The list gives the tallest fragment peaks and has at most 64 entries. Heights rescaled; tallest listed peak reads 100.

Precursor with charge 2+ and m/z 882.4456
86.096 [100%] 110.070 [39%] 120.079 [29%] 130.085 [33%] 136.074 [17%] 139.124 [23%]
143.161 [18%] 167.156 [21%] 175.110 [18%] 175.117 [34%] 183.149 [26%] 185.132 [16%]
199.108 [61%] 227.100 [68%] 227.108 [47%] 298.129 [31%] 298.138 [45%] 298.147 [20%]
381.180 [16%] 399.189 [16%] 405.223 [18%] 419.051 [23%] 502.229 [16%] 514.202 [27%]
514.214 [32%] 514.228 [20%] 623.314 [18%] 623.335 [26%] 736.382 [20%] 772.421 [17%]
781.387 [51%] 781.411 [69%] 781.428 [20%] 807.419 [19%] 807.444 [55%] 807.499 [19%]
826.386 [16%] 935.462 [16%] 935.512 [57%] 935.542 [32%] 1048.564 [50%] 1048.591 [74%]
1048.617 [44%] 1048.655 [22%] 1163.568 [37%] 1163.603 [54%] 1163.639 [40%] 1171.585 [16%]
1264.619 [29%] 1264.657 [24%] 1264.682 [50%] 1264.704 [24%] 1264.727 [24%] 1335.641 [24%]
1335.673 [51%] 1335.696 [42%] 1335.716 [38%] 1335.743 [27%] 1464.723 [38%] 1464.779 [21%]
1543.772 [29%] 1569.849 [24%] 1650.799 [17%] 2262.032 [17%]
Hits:
- TTPEATDLQALFAVMR [high, 99%]
Theoretical neutral mass: 1762.8924 Da | Precursor error: -8.9 ppm | Intensity explained: 36% | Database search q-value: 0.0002 | Observed mass: 1762.877 Da
Peaks accounted for:
- 86.096: immonium L/I
- 120.079: immonium F
- 175.110: a2
- 175.117: y1
- 298.138: int(PEA)
- 399.189: int(TPEA)
- 405.223: y3
- 514.214: int(PEATD)
- 623.335: y5
- 781.411: y14^2
- 807.444: y7
- 935.512: y8
- 1048.591: y9
- 1163.639: y10
- 1264.682: y11
- 1335.716: y12
- 1464.779: y13
- 1543.772: y14-H2O

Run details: Sample species: Streptomyces globisporus. Conditions of this sample: material: mycelium; setting: rhizosphere isolate of wild medicinal plants; medium: ISP-4 broth; time: 3 days growth; extract: intracellular proteins, tryptic digest. Digest: trypsin. Recorded on TripleTOF 5600.